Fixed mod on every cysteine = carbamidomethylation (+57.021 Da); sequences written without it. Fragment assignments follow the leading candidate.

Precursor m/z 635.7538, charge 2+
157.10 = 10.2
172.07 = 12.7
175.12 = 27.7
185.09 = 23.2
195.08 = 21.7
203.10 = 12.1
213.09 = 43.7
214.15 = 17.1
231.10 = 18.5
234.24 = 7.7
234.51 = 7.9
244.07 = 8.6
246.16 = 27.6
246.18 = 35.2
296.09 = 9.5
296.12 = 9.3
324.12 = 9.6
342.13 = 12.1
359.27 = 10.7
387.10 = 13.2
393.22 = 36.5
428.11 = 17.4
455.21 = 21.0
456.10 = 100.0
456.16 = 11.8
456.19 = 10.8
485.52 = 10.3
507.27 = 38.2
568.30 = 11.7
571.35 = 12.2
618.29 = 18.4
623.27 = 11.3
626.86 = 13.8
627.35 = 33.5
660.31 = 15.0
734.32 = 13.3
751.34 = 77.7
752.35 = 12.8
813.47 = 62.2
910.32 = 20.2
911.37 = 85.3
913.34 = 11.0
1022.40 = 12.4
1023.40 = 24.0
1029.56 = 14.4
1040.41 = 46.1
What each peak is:
175.12	y1
246.16	y2
393.22	y3
507.27	y4
751.34	y6
911.37	y7
456.19	y7++
1040.41	y8
231.10	b2
618.29	y5-H2O
734.32	y6-NH3
1022.40	y8-H2O
1023.40	y8-NH3
213.09	b2-H2O
342.13	b3-H2O
203.10	a2
Proposed peptides: {"ETECDENFAR": 0.99}
Monoisotopic mass: 1269.4932 Da
Matched intensity: 47%
Bonds covered: 7 of 9
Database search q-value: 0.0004
From protein: Phosphoglycerate kinase (pgk, O66519)
Location: 124-133
Neutral mass: 1269.493 Da
Cleavage: one end was not made by the enzyme
Order taken from the database: E1-T2, D5-E6

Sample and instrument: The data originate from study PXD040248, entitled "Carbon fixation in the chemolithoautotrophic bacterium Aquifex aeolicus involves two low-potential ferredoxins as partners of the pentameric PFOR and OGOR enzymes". The sample originates from Aquifex aeolicus. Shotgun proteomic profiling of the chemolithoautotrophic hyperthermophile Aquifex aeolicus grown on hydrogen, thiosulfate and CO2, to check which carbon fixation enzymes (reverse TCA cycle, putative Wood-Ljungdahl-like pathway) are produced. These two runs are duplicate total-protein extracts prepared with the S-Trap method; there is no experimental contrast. Recorded for this sample: strain: VF5; material: cells; medium: SME mineral medium with thiosulfate under H2/CO2; time: late exponential phase; extract: total protein extract (5% SDS), S-Trap digestion. For digestion, trypsin was used. MS instrument: Q Exactive | fragmentation: HCD.